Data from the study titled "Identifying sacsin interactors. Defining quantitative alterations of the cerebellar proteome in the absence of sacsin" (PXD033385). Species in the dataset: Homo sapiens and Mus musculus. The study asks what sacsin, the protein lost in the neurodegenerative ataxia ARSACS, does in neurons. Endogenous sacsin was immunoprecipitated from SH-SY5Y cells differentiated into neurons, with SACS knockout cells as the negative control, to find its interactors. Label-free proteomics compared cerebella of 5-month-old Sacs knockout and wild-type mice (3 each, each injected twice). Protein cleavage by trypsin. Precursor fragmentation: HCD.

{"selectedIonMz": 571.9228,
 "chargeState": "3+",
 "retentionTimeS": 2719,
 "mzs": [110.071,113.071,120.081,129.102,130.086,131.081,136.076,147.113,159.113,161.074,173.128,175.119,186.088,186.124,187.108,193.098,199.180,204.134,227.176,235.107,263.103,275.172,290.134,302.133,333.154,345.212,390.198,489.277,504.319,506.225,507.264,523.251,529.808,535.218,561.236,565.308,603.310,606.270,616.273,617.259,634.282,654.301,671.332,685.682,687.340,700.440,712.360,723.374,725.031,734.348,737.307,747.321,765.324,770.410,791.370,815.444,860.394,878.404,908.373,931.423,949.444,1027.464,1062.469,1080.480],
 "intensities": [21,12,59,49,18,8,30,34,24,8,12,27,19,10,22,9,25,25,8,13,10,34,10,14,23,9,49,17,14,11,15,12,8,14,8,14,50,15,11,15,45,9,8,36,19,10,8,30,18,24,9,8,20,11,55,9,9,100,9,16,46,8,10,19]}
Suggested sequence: VSDFGQMASGMNVDAGK
Confidence in the match: almost certain
PTMs: none
Elemental formula: C70H112N20O26S2
Mass error: -1.9 ppm
Intensity explained: 63%
Bonds covered: 13 of 16
Organism: Mus musculus
Precursor neutral mass: 1712.747 Da
Identified fragments:
120.081: imm F
129.102: y1-H2O
130.086: y1-NH3
147.113: y1
159.113: a2
186.088: int GQ
186.124: y2-H2O
187.108: b2
204.134: y2
235.107: int DF-CO
263.103: int DF
275.172: y3
302.133: b3
333.154: int FGQ
390.198: y4
506.225: b5
603.310: y6
616.273: b6-H2O
617.259: b6-NH3
634.282: b6
734.348: y7
765.324: b7
791.370: y8
860.394: y9-H2O
878.404: y9
931.423: y10-H2O
949.444: y10
1062.469: y11-H2O
1080.480: y11